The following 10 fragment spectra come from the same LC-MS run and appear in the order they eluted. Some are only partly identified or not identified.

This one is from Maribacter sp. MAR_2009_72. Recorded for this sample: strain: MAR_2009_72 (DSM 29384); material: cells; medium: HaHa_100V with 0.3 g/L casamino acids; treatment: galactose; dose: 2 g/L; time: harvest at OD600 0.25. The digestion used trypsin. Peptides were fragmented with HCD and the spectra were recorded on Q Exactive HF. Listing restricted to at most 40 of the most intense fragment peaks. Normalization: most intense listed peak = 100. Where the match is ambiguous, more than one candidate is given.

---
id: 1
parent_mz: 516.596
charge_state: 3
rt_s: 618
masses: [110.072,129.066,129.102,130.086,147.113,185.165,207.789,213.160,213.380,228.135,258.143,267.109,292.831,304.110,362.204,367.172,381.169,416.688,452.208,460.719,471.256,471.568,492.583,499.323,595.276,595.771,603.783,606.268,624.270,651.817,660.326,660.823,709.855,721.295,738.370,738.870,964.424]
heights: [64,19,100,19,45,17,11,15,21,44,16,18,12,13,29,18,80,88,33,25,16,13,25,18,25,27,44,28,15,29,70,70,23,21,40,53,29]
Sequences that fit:
1. AGVLNKDKDEDSQK isolated at M+1 | secure, 99%
Elemental formula: C63H107N19O26
Calculated mass: 1545.7635 Da
Labelled peaks: 147.11 y1+, 362.20 y3+, 606.27 y5+, 721.30 y6+, 964.42 y8+, 603.78 y10++, 660.33 y11++, 709.86 y12++, 738.37 y13++, 492.58 y13+++, 129.07 b2+, 228.14 b3+, 471.26 b9++, 129.10 y1-H2O+, 130.09 y1-NH3+, 258.14 y2-NH3+, 416.69 y7-NH3++, 595.28 y10-NH3++, 651.82 y11-NH3++, 185.17 internal VL-CO, 213.16 internal VL, 660.82 y11++ M+1, 738.87 y13++ M+1

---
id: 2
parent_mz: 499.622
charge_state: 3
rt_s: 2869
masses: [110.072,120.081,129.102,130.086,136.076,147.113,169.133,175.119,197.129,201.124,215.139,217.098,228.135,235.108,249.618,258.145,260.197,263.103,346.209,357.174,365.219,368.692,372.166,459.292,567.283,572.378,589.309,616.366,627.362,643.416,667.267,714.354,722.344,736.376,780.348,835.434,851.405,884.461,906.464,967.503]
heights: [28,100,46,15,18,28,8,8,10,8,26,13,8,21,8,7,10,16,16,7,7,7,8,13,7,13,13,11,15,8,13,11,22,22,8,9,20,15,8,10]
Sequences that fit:
1. ELPREDIALIAQK isolated at M+1 | secure, 99%
Elemental formula: C66H114N18O21
Calculated mass: 1494.8406 Da
Labelled peaks: 147.11 y1+, 346.21 y3+, 459.29 y4+, 572.38 y5+, 643.42 y6+, 627.36 y11++, 129.10 y1-H2O+, 130.09 y1-NH3+, 258.15 y2-NH3+, 722.34 b6-H2O+, 835.43 b7-H2O+, 906.46 b8-H2O+, 215.14 a2+

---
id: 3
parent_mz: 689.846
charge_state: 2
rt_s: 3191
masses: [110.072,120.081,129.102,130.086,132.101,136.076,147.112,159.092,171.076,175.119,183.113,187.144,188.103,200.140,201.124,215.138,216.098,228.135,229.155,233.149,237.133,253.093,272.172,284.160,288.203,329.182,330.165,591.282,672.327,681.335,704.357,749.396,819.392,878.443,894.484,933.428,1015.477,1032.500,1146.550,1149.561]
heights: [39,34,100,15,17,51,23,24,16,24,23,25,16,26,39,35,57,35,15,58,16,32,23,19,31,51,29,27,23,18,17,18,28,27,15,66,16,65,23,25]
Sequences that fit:
1. KAFEDLN[Deamidated]NVNTL | probable, 90%
2. KAEFDLN[Deamidated]NVNTL | outside chance, 5%
Elemental formula: C60H95N15O22
Calculated mass: 1377.6776 Da
Labelled peaks (top candidate): 132.10 y1+, 233.15 y2+, 200.14 b2+, 591.28 b5+, 704.36 b6+, 819.39 b7+, 933.43 b8+, 1032.50 b9+, 1146.55 b10+, 215.14 y2-H2O+, 329.18 y3-H2O+, 330.17 y3-NH3+, 183.11 b2-NH3+, 1015.48 b9-NH3+, 681.34 p-NH3++, 188.10 internal NT-CO, 216.10 internal NT, 120.08 Imm-F

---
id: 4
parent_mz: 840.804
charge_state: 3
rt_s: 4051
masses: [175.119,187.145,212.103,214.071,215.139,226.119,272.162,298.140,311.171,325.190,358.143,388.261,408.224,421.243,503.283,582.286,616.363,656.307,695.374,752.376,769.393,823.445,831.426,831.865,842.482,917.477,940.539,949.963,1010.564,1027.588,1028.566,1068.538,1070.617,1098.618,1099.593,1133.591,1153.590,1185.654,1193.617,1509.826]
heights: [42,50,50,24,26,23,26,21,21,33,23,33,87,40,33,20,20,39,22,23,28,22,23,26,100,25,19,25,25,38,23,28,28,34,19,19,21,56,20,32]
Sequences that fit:
1. MPEANIIKLPNISASVPQLN[Deamidated]GAIK isolated at M+1 | uncertain, 45%
Labelled peaks: 388.26 y4+, 503.28 y5+, 616.36 y6+, 421.24 y8++, 940.54 y9+, 1027.59 y10+, 1098.62 y11+, 1185.65 y12+, 1509.83 y15+, 358.14 b3+, 656.31 b6+, 769.39 b7+, 1010.56 b9+, 752.38 b7-NH3+, 272.16 internal ISA, 298.14 internal PEA, 325.19 internal LPN, 582.29 internal PQLN[Deamidated]GA

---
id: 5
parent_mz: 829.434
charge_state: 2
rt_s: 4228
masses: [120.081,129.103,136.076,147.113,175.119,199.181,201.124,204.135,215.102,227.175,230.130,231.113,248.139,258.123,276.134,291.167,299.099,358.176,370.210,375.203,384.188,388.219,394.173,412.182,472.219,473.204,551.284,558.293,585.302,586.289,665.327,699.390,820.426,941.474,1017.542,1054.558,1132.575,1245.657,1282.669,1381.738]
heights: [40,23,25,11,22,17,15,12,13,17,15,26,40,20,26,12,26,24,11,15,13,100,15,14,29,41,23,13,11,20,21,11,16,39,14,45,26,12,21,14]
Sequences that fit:
1. QFVDILIYNYPSGK isolated at M+1 | secure, 99%
Elemental formula: C79H117N17O22
Calculated mass: 1655.8559 Da
Labelled peaks: 147.11 y1+, 204.14 y2+, 291.17 y3+, 388.22 y4+, 551.28 y5+, 665.33 y6+, 941.47 y8+, 1054.56 y9+, 1282.67 y11+, 1381.74 y12+, 276.13 b2+, 375.20 b3+, 129.10 y1-H2O+, 370.21 y4-H2O+, 258.12 b2-H2O+, 358.18 b3-NH3+, 472.22 b4-H2O+, 473.20 b4-NH3+, 585.30 b5-H2O+, 586.29 b5-NH3+, 248.14 a2+, 820.43 p-NH3++, 199.18 internal IL-CO, 215.10 internal VD, 227.18 internal IL, 120.08 Imm-F, 136.08 Imm-Y

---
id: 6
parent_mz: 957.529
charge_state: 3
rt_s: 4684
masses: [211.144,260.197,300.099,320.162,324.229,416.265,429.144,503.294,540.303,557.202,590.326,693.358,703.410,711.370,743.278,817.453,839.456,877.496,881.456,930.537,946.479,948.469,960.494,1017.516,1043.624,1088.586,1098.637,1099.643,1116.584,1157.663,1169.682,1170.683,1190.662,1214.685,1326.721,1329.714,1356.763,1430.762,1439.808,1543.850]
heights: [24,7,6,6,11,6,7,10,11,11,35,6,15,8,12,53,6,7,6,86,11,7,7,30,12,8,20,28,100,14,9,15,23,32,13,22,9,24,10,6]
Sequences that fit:
1. GVYFLTQHAVPLLTDGGGIINISSGLAR isolated at M+1 | secure, 99%
Elemental formula: C130H209N35O38
Calculated mass: 2868.5498 Da
Labelled peaks: 416.27 y4+, 503.29 y5+, 590.33 y6+, 703.41 y7+, 817.45 y8+, 930.54 y9+, 1043.62 y10+, 1157.66 y12+, 1214.69 y13+, 1329.71 y14+, 1430.76 y15+, 1543.85 y16+, 877.50 y18++, 320.16 b3+, 946.48 b8+, 1017.52 b9+, 1116.58 b10+, 1326.72 b12+, 1439.81 b13+, 1088.59 a10+, 211.14 internal PL, 324.23 internal PLL, 540.30 internal PLLTD

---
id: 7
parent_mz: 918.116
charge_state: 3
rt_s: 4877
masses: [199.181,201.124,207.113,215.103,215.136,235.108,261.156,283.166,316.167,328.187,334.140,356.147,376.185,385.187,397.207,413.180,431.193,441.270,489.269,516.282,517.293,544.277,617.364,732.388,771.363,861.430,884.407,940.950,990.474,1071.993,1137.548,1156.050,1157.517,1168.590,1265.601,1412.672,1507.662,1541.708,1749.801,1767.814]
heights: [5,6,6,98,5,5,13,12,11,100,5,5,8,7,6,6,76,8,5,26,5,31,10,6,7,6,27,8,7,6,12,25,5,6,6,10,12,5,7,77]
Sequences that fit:
1. DVLLPAFDIPEEFQFEEDKLDGGK isolated at M+1 | secure, 99%
Elemental formula: C126H187N27O42
Calculated mass: 2750.3327 Da
Labelled peaks: 261.16 y3+, 376.19 y4+, 489.27 y5+, 617.36 y6+, 732.39 y7+, 861.43 y8+, 990.47 y9+, 1137.55 y10+, 1265.60 y11+, 1412.67 y12+, 1541.71 y13+, 771.36 y13++, 1767.81 y15+, 884.41 y15++, 940.95 y16++, 1071.99 y18++, 1156.05 y20++, 215.10 b2+, 328.19 b3+, 441.27 b4+, 1749.80 y15-H2O+, 316.17 internal PAF, 334.14 internal AFD, 356.15 internal PEE, 431.19 internal PAFD, 544.28 internal PAFDI

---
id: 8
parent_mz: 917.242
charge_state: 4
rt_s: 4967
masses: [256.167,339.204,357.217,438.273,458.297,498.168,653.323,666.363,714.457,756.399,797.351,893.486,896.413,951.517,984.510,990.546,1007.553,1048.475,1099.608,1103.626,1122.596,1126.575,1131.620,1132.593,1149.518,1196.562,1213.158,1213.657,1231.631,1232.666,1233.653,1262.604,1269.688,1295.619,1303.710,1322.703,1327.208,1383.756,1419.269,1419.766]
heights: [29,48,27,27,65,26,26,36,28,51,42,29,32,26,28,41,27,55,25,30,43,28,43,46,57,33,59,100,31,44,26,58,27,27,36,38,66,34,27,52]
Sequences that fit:
1. LAATVGDQAALDIYTFLLQHTVSITQNLYAEKR isolated at M+2 | probable, 90%
Elemental formula: C165H263N43O51
Calculated mass: 3662.9308 Da
Labelled peaks: 666.36 y5+, 893.49 y7+, 1122.60 y9+, 1322.70 y11+, 1007.55 y17++, 1131.62 y19++, 1213.16 y20++, 1269.69 y21++, 1327.21 y22++, 1383.76 y23++, 1419.27 y24++, 256.17 b3+, 357.22 b4+, 756.40 b8+, 1126.58 b12+, 339.20 b4-H2O+, 438.27 b5-H2O+, 1213.66 y20++ M+1, 1419.77 y24++ M+1

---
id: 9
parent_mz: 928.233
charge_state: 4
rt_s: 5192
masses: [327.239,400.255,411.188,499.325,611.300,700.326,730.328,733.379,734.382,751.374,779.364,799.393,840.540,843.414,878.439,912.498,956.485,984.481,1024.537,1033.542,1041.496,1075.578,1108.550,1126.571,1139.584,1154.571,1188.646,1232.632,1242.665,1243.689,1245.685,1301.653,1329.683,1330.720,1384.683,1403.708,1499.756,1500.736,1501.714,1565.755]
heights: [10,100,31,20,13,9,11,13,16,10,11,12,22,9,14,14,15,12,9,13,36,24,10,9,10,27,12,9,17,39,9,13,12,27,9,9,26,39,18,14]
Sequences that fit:
1. ADRLEDVNAGLFTYPMLMAADILLYDANIVPVGK isolated at M+1 | probable, 90%
Elemental formula: C168H266N40O50S2
Calculated mass: 3707.8943 Da
Labelled peaks: 400.26 y4+, 499.33 y5+, 1075.58 y10+, 1188.65 y11+, 700.33 b6+, 799.39 b7+, 984.48 b9+, 1041.50 b10+, 1154.57 b11+, 1301.65 b12+, 1565.76 b14+, 1384.68 b13-H2O+, 956.49 a9+

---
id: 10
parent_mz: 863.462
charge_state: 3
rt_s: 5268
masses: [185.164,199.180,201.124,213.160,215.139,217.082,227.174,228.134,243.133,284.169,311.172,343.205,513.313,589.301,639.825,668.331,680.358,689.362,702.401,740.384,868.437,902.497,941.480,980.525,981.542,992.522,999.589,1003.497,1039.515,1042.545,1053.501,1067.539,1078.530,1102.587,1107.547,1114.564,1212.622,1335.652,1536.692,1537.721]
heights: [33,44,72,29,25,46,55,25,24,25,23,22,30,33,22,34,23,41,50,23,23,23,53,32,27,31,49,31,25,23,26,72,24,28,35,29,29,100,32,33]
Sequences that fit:
1. ENVKIEALTQTFATVTLQNYFR isolated at M+2 | uncertain, 40%
Labelled peaks: 243.13 y3++, 941.48 y7+, 1212.62 y10+, 680.36 y11++, 980.53 b9-H2O+, 981.54 b9-NH3+, 1042.55 b19-H2O++